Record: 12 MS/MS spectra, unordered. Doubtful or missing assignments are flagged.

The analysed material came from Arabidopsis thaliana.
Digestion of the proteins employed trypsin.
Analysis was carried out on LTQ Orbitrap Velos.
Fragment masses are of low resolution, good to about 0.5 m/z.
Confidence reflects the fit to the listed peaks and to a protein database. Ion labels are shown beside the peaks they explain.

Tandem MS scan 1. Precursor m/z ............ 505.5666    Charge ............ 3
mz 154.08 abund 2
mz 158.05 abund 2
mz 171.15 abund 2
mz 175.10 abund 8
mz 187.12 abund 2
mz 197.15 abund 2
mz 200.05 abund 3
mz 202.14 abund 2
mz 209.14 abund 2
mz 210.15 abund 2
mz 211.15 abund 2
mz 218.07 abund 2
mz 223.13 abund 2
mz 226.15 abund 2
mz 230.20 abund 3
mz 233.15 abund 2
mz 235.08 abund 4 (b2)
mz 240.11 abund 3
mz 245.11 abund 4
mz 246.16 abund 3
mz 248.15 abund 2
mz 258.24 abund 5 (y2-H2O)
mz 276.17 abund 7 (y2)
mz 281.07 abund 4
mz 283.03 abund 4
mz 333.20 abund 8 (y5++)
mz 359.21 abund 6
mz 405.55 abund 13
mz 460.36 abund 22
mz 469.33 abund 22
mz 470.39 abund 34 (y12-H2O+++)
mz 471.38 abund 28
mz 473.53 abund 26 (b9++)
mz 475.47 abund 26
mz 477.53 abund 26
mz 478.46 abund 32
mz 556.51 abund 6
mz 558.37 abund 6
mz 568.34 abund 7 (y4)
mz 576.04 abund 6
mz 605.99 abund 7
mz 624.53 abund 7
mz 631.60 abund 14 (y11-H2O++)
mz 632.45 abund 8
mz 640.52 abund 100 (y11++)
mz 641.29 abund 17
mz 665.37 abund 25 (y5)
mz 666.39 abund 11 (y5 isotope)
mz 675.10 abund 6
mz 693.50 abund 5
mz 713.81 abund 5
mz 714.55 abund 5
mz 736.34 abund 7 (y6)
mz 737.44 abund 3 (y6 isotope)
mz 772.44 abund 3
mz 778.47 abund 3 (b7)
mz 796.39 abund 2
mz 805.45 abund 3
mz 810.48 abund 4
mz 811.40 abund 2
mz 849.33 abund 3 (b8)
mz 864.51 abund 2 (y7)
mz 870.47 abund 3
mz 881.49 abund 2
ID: SM(+15.99)SQAEKAPYEEK selected as M+1, probability 0.99
Theoretical neutral mass: 1512.6766 Da

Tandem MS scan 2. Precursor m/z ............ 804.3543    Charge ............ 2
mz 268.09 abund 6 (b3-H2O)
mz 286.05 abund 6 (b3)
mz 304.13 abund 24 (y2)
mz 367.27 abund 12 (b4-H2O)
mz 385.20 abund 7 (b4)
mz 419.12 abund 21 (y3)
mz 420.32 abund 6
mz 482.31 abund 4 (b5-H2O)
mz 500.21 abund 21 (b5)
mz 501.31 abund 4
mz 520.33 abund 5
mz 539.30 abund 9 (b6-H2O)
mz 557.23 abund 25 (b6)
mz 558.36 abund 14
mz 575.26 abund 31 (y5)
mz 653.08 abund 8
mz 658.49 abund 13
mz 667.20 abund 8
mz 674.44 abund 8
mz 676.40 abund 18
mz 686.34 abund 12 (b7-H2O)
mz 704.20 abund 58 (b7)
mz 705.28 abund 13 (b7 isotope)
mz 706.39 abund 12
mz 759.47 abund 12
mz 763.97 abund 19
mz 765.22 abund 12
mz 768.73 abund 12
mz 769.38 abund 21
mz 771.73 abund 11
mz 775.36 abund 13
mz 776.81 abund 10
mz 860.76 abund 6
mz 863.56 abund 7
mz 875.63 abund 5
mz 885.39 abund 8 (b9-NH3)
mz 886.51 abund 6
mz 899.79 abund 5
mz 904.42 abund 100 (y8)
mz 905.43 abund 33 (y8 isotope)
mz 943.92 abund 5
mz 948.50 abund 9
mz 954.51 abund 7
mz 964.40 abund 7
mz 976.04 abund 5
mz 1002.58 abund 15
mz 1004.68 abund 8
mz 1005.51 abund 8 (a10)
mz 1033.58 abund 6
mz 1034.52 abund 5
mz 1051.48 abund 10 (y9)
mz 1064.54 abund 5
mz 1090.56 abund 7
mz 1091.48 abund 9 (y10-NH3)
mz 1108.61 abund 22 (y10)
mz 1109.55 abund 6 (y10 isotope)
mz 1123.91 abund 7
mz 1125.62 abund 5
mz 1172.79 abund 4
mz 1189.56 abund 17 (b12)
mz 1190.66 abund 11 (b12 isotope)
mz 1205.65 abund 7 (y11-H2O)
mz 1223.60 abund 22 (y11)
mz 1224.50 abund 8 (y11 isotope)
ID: (+26.02)-DGSVDGFTPMGVDER, probability 0.85
Theoretical neutral mass: 1606.6933 Da

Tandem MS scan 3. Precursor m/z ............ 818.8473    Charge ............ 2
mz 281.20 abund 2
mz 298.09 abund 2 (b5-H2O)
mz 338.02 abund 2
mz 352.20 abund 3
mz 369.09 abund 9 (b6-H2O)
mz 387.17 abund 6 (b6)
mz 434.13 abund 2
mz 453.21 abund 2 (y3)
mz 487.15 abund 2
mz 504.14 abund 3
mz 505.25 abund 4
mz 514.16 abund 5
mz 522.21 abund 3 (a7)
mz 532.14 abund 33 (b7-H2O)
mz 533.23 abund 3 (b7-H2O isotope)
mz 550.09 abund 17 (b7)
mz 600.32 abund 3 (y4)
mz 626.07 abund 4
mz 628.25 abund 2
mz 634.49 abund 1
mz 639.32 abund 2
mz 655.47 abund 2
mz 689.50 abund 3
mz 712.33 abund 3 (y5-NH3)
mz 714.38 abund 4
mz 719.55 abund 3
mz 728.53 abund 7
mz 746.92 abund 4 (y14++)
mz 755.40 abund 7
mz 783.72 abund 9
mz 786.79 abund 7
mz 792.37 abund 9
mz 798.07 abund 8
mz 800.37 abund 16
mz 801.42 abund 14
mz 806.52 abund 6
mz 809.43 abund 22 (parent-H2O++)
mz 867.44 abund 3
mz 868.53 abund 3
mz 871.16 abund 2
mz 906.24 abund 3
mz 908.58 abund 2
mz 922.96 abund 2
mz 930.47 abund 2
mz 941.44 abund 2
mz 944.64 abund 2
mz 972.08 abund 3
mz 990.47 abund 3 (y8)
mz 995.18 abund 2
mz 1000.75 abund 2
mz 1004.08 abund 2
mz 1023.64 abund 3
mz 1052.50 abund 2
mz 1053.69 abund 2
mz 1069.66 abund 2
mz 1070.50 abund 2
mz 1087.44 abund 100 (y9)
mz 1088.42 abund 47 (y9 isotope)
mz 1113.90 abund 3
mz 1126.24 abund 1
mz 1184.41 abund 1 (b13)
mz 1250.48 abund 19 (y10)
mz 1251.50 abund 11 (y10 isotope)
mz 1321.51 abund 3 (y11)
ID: SGGGGAYPSSST(+27.99)FDRY, probability 0.60; else SGGGGAYPSSS(+27.99)TFDRY, probability 0.10; else SGGGGAYPS(+27.99)SSTFDRY, probability 0.05; else SGGGGAYPSS(+27.99)STFDRY, probability 0.05
Same sequence; the site is what is uncertain.

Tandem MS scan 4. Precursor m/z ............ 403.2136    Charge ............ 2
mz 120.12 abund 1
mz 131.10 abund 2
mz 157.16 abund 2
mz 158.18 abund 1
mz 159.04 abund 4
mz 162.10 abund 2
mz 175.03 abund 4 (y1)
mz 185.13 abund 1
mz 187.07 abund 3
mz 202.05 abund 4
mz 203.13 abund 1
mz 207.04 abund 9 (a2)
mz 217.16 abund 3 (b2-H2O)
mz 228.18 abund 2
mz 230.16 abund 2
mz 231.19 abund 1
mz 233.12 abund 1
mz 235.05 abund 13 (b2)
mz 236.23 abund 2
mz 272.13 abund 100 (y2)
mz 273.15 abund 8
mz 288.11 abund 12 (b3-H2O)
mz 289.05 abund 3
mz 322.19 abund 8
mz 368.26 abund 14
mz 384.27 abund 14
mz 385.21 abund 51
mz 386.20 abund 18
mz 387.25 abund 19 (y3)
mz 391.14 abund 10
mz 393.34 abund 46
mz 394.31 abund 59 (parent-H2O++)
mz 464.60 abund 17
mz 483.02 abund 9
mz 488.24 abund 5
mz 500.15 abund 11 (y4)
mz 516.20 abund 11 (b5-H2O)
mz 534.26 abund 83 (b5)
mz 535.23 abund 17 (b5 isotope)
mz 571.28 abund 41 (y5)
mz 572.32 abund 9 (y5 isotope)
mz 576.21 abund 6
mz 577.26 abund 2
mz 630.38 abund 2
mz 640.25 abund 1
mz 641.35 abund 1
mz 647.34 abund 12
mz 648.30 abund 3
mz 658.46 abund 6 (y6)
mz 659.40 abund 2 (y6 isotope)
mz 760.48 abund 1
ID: FSALDPR, probability 0.99
Theoretical neutral mass: 804.4130 Da

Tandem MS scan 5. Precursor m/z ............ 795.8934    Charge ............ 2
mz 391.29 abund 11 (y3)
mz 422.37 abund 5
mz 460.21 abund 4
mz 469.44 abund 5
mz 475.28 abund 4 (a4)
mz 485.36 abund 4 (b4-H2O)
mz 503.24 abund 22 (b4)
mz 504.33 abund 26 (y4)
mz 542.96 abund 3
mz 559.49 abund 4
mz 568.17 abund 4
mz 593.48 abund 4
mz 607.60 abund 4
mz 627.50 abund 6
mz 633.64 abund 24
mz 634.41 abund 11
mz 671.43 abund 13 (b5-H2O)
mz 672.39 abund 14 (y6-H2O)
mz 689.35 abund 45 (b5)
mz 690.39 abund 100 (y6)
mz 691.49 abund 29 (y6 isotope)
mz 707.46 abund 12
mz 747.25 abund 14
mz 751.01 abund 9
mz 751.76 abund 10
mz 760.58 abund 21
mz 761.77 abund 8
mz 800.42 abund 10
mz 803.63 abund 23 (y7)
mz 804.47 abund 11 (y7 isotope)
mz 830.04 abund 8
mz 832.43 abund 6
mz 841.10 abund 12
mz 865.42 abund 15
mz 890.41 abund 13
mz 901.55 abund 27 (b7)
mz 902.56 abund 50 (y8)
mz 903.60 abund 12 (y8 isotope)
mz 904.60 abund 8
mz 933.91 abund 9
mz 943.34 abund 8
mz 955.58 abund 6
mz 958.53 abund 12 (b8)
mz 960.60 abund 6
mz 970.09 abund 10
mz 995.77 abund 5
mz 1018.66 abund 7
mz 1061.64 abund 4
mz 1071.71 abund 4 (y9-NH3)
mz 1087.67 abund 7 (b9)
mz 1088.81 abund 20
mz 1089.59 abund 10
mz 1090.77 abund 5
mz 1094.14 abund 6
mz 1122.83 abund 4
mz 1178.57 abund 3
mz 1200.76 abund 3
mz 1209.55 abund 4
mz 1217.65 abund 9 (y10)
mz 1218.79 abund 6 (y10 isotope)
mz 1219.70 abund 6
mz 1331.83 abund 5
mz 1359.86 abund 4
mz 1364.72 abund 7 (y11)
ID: (+26.02)-EAFEWVIGEIESR, probability 0.90
Theoretical neutral mass: 1589.7726 Da

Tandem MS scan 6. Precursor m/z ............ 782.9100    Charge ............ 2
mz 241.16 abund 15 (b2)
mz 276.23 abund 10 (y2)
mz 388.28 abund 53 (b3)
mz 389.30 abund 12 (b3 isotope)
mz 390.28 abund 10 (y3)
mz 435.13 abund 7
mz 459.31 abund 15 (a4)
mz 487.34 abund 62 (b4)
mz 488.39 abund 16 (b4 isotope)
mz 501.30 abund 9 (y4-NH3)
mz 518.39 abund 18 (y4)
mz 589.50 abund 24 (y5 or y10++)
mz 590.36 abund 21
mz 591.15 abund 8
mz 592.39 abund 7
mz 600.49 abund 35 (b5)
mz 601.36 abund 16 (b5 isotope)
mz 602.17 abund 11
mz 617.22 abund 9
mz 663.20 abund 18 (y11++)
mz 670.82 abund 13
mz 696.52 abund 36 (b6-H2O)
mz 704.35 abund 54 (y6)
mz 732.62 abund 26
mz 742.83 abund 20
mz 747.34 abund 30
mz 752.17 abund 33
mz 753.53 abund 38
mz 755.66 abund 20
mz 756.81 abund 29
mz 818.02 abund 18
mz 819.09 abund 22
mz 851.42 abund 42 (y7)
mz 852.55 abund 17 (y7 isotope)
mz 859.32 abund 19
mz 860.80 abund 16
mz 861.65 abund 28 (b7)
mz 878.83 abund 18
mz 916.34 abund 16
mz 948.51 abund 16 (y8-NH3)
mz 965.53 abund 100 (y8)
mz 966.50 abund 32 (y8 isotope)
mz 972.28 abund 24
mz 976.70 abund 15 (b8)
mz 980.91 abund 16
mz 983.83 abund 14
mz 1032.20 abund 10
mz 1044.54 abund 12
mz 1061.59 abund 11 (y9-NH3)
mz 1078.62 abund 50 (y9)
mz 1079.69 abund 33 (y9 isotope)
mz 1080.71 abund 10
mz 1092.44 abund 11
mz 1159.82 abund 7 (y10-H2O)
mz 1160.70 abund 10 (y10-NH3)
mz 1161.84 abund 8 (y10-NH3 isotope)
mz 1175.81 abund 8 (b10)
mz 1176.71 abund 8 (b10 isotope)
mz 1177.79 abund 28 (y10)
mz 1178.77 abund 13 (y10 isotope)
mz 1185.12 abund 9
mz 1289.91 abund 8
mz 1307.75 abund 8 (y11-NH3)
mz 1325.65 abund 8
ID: (+26.02)-TLFVINFDAQNTR, probability 0.90
Theoretical neutral mass: 1563.8045 Da

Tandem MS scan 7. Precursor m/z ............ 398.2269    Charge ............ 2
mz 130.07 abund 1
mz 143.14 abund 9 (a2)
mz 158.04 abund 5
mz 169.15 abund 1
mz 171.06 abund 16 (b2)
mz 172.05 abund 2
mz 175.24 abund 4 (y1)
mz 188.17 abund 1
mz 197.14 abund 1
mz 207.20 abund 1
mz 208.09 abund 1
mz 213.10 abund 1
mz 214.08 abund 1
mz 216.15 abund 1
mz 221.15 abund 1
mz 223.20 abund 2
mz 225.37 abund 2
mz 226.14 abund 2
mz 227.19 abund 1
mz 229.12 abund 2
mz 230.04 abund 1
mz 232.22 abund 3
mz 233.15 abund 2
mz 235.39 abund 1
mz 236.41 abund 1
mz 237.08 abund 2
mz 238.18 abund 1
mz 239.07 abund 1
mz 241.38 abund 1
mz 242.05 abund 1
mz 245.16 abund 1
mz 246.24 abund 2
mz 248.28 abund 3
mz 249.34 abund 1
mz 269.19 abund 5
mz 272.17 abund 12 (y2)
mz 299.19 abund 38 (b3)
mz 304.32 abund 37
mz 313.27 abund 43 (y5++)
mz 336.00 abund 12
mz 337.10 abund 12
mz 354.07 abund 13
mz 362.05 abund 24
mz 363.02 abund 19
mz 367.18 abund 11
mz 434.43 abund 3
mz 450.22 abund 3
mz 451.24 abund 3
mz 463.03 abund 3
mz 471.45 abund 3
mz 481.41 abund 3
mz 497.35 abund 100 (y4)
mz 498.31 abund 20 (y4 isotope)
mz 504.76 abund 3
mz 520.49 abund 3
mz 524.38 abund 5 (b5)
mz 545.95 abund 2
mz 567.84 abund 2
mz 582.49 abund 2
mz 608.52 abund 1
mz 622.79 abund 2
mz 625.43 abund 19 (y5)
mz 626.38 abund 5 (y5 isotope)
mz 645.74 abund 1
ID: GIQPQPR, probability 0.85
Theoretical neutral mass: 794.4399 Da

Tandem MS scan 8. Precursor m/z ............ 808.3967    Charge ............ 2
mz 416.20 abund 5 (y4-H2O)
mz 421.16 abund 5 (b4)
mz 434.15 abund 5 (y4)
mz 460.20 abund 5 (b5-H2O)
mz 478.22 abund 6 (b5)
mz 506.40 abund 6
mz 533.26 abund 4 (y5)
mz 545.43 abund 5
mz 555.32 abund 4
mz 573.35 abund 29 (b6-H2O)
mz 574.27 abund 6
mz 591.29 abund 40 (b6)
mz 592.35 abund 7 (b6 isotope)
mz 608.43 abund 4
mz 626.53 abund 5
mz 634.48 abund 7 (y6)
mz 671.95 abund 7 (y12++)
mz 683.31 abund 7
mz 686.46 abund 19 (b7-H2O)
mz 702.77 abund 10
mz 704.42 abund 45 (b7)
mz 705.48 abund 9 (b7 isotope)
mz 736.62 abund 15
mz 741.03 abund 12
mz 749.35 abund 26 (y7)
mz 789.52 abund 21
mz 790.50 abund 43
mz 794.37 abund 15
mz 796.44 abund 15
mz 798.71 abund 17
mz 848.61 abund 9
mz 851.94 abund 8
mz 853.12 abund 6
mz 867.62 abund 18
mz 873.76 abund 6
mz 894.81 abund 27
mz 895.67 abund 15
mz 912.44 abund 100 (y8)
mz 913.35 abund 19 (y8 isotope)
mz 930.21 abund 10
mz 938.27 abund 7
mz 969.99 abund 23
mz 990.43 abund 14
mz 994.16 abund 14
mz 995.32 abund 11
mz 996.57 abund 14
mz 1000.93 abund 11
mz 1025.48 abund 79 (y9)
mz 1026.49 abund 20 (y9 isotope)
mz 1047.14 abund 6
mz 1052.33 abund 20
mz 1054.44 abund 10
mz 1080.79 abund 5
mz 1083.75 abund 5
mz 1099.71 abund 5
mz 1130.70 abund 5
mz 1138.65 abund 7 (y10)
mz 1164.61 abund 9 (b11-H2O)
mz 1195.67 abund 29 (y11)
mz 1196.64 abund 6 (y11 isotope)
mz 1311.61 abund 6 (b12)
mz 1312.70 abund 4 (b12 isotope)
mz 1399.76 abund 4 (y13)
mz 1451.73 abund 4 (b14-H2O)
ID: (+42.01)-SSGFGLIYDTVESAK, probability 0.80

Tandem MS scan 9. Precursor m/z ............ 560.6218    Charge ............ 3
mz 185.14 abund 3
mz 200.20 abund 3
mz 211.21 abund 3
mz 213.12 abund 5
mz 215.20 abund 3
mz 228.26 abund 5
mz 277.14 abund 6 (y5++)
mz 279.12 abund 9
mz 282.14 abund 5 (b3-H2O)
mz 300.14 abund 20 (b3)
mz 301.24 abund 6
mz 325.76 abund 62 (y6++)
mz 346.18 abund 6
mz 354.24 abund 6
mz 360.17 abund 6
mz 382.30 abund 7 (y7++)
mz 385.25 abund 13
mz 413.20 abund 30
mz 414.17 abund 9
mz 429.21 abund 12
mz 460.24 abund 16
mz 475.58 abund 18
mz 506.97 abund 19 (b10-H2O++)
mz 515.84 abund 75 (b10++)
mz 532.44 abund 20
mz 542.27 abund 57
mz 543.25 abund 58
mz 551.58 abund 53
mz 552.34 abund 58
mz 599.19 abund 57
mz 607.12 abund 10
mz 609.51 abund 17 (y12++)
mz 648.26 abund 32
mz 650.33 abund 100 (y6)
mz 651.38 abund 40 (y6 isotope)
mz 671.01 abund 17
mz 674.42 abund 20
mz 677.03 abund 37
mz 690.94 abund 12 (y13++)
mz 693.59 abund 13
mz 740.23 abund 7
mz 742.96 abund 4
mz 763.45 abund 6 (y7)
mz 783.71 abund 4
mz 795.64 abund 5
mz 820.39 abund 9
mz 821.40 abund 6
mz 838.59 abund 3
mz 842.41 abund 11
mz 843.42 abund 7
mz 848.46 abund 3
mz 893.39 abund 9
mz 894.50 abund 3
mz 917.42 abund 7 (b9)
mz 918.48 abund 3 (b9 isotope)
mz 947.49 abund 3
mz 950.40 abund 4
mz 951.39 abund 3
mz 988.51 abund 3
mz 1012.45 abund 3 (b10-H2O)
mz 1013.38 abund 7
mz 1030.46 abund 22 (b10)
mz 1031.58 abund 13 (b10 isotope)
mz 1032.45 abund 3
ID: GNQYTPAGQLPPPPSR, probability 0.90
Theoretical neutral mass: 1678.8427 Da

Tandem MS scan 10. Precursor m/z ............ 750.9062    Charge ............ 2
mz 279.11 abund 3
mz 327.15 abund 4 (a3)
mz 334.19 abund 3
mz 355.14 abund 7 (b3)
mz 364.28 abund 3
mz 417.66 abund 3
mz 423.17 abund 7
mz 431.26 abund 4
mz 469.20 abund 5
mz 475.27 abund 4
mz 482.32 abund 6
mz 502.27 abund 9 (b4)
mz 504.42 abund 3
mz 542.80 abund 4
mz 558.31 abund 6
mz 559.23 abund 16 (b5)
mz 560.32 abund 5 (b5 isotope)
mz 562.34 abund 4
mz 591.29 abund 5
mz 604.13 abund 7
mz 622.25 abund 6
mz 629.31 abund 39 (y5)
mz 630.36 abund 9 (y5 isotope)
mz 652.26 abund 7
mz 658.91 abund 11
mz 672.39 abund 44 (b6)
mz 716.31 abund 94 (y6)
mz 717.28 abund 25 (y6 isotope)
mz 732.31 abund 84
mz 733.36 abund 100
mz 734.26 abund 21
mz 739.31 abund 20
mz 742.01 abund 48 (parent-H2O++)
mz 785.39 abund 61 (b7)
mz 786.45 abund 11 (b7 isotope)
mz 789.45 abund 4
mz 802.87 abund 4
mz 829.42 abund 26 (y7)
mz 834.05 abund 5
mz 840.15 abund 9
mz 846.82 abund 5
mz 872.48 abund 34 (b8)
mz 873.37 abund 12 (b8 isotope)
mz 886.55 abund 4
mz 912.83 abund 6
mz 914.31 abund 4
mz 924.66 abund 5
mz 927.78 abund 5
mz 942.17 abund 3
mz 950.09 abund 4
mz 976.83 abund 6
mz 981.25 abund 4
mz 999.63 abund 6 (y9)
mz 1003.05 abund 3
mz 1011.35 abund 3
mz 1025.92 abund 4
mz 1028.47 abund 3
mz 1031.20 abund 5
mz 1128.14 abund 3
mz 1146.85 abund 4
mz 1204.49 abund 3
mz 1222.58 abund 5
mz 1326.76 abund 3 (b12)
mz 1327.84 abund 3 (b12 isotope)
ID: (+27.99)-VVQFGILSPDEIR, probability 0.90
Theoretical neutral mass: 1499.7984 Da

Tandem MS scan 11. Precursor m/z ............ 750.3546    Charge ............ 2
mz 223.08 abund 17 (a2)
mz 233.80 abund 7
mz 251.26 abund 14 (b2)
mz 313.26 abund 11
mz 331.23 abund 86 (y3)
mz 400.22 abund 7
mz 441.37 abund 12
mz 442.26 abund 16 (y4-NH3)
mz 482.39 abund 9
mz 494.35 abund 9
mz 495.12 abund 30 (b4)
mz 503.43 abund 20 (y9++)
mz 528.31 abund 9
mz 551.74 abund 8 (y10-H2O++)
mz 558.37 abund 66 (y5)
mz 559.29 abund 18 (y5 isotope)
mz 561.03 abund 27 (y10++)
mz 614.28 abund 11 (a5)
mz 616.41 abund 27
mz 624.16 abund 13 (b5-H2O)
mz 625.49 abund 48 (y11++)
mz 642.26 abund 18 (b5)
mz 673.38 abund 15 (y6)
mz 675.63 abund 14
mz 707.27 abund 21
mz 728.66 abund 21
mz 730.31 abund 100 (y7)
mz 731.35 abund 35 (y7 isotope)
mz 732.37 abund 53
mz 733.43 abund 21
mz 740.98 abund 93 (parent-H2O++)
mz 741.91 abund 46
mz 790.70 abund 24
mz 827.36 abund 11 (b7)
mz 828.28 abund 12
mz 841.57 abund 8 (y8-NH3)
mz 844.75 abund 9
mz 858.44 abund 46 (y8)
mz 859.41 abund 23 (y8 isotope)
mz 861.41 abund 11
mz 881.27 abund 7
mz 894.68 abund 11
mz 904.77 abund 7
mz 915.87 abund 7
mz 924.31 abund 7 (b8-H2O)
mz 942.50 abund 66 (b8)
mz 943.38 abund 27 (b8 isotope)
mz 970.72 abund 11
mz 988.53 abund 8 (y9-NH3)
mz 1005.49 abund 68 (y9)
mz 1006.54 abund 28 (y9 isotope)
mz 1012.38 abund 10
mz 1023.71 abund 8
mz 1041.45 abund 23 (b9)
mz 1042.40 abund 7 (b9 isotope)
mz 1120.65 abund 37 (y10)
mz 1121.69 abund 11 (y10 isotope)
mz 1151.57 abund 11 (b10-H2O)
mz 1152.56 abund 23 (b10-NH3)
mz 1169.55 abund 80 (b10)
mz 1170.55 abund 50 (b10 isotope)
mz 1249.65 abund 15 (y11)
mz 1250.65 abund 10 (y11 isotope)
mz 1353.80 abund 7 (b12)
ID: SYEDFKGDVQPSK, probability 0.99
Theoretical neutral mass: 1498.6940 Da

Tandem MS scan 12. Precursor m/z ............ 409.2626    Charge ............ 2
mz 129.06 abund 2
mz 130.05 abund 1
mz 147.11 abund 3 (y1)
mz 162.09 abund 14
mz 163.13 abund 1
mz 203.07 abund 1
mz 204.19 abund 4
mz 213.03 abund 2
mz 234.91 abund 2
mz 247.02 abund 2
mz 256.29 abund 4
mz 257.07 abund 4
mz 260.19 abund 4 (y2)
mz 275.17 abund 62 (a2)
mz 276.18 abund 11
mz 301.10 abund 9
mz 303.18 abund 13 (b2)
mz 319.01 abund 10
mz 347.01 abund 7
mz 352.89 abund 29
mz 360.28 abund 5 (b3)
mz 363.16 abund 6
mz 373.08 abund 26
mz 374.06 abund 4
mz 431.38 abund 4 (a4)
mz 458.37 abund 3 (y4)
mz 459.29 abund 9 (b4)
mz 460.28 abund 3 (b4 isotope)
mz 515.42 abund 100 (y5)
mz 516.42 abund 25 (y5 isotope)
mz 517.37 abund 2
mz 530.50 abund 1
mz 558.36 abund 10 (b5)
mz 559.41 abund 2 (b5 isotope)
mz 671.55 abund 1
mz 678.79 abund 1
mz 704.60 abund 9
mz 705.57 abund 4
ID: (+26.02)-LYGVVLK, probability 0.60